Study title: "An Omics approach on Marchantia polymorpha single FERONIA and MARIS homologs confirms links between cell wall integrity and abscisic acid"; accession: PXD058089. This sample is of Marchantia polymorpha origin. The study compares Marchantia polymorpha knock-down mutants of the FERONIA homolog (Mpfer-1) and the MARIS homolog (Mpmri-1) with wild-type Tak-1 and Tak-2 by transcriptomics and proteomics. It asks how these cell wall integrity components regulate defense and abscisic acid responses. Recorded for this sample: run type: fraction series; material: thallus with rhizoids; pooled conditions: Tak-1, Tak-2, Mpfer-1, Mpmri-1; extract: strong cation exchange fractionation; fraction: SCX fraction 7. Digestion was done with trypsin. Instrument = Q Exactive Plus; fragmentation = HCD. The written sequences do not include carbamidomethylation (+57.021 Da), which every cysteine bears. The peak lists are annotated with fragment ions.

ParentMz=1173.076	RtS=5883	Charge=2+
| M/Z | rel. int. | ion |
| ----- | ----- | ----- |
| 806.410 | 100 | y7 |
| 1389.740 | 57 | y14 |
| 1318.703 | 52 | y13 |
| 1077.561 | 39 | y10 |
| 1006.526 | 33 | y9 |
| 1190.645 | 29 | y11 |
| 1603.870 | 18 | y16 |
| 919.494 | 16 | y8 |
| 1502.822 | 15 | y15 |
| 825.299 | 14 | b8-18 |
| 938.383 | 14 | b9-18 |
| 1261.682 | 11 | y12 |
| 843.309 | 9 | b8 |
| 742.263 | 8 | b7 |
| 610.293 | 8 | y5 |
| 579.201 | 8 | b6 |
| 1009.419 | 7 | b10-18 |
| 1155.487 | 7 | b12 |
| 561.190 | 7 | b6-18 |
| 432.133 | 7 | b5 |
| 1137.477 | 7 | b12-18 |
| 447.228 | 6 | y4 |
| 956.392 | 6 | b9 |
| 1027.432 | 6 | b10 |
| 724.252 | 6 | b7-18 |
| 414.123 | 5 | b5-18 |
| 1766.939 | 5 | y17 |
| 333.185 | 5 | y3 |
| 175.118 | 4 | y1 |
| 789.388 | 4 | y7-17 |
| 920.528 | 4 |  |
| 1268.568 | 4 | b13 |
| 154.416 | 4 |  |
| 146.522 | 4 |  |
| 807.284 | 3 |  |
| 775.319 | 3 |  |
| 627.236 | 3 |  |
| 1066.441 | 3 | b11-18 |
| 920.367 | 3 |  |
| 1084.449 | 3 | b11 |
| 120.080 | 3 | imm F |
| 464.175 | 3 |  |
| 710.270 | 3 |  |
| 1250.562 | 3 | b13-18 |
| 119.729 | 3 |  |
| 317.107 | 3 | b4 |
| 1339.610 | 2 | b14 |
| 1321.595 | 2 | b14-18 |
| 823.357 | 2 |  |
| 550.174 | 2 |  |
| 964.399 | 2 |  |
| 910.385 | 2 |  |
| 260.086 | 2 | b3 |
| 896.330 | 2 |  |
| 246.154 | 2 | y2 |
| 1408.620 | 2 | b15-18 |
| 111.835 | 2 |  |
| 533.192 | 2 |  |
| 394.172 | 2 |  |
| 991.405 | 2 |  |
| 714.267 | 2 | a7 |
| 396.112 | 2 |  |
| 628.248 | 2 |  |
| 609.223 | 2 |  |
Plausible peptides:
* DGSGDFYTIAGALASIPVYNSAR [firm, 99%]
PTMs: none; Molecular formula: C104H157N27O35; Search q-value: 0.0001; Protein: Pectinesterase (AXG93_1154s1860, A0A176WRJ2); Organism: Marchantia polymorpha; Measured neutral mass: 2344.137 Da; Stretches of unproven order: D1-S3, P17-V18